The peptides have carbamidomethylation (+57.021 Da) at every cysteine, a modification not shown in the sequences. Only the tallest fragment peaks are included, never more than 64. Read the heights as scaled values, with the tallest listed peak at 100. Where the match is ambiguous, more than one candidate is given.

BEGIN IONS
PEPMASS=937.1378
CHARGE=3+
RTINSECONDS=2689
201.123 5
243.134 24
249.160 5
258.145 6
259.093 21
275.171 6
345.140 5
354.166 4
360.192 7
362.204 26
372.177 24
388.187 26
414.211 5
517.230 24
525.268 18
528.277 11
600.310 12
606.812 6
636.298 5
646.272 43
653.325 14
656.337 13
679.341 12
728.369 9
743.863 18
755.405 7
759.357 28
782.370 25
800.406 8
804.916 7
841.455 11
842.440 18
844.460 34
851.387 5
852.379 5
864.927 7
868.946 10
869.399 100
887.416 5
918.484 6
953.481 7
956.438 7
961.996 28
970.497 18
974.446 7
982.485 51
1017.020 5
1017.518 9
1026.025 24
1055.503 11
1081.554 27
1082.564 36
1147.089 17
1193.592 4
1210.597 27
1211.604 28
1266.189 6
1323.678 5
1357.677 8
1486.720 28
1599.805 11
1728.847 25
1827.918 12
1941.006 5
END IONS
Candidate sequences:
* [Gln->pyro-Glu]-QYLEELQSVQRELEVLSEQYSQK - 0.99
Chemical formula: C123H193N31O44; Calculated mass: 2808.3818 Da; Error: +3.5 ppm; Matched intensity: 86%; From protein: Myosin phosphatase Rho-interacting protein (MPRIP, Q6WCQ1); Protein positions: 808-830; Measured neutral mass: 2808.392 Da
Ion assignments:
* 275.171 = y2
* 362.204 = y3
* 525.268 = y4
* 653.325 = y5
* 782.370 = y6
* 869.399 = y7
* 982.485 = y8
* 1081.554 = y9
* 1210.597 = y10
* 1323.678 = y11
* 804.916 = y13²⁺
* 868.946 = y14²⁺
* 918.484 = y15²⁺
* 961.996 = y16²⁺
* 1026.025 = y17²⁺
* 1082.564 = y18²⁺
* 1147.089 = y19²⁺
* 1211.604 = y20²⁺
* 388.187 = b3
* 517.230 = b4
* 646.272 = b5
* 759.357 = b6
* 887.416 = b7
* 974.446 = b8
* 1357.677 = b11
* 679.341 = b11²⁺
* 1486.720 = b12
* 743.863 = b12²⁺
* 1599.805 = b13
* 800.406 = b13²⁺
* 1728.847 = b14
* 864.927 = b14²⁺
* 1827.918 = b15
* 1941.006 = b16
* 258.145 = y2-NH3
* 636.298 = y5-NH3
* 851.387 = y7-H2O
* 852.379 = y7-NH3
* 953.481 = y16-NH3²⁺
* 1017.020 = y17-H2O²⁺
* 1017.518 = y17-NH3²⁺
* 956.438 = b8-H2O
* 1055.503 = b9-H2O
* 360.192 = a3
* 201.123 = int LS
* 243.134 = int LE
* 259.093 = int EE
* 345.140 = int SEQ
* 354.166 = int LEE-H2O
* 372.177 = int LEE
* 414.211 = int QRE
* 528.277 = int RELE

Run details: The sample was taken from Homo sapiens. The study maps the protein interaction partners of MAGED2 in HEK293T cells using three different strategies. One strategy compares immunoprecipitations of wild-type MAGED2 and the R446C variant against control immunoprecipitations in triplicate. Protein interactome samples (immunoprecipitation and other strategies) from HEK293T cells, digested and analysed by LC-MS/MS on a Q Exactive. Experimental condition: strain: HEK293T; material: cells; treatment: MAGED2 wild type bait; genotype: MAGED2 wild type. Proteolysis was carried out with trypsin. Fragmentation mode: HCD.